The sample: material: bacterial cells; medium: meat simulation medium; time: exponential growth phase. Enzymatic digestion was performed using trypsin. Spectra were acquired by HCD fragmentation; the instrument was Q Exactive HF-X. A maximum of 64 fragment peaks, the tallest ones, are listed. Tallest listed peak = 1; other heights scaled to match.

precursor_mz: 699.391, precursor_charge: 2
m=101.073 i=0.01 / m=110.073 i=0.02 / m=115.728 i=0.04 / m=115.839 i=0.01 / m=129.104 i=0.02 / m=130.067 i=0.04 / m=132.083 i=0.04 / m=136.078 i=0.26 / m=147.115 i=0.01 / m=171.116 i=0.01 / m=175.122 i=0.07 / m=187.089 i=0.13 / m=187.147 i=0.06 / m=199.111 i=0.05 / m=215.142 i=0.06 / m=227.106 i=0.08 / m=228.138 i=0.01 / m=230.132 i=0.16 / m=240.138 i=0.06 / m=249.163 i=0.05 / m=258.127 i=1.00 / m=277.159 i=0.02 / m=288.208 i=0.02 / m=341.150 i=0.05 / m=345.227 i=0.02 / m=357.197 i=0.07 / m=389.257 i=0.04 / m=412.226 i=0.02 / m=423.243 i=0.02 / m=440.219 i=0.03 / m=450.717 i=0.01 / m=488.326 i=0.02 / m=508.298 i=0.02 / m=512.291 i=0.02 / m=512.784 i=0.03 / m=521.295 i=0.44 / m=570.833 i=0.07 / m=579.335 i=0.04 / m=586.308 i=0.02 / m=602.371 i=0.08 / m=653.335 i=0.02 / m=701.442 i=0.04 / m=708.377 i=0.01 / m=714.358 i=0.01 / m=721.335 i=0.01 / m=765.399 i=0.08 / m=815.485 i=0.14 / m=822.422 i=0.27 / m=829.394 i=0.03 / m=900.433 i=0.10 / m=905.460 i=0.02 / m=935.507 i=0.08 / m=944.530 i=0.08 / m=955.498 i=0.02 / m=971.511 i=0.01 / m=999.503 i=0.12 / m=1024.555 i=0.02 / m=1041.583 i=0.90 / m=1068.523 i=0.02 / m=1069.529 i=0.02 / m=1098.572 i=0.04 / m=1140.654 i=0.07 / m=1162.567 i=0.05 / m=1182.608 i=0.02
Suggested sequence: AWVPENVNVTIR 99%
Mods: none | Matched intensity: 67% | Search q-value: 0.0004 | Protein match: Potassium-dependent GTPase involved in ribosome 30S assembly (yqeH, A0A1D2KYZ3) | Location: 351-362 | Residues the ladder does not order: A1-W2
Explained peaks:
* 175.122 = y1
* 288.208 = y2
* 389.257 = y3
* 488.326 = y4
* 602.371 = y5
* 701.442 = y6
* 815.485 = y7
* 944.530 = y8
* 1041.583 = y9
* 521.295 = y9++
* 1140.654 = y10
* 570.833 = y10++
* 258.127 = b2
* 357.197 = b3
* 1024.555 = y9-NH3
* 512.291 = y9-H2O++
* 512.784 = y9-NH3++
* 230.132 = a2
* 187.147 = int(TI-CO)
* 199.111 = int(PE-CO)
* 215.142 = int(TI)
* 227.106 = int(PE)
* 341.150 = int(PEN)
* 440.219 = int(VPEN)
* 653.335 = int(PENVNV)
Likely co-fragmented peptide: TAIHYGADAVYIGGEAYGLR [z=3] - y3 345.227, b4 423.243, y4 508.298, y5 579.335, b5 586.308, y6 708.377, y7 765.399, y8 822.422, b8 829.394, b9 900.433, y9 935.507, b10 999.503, y10 1098.572, b11 1162.567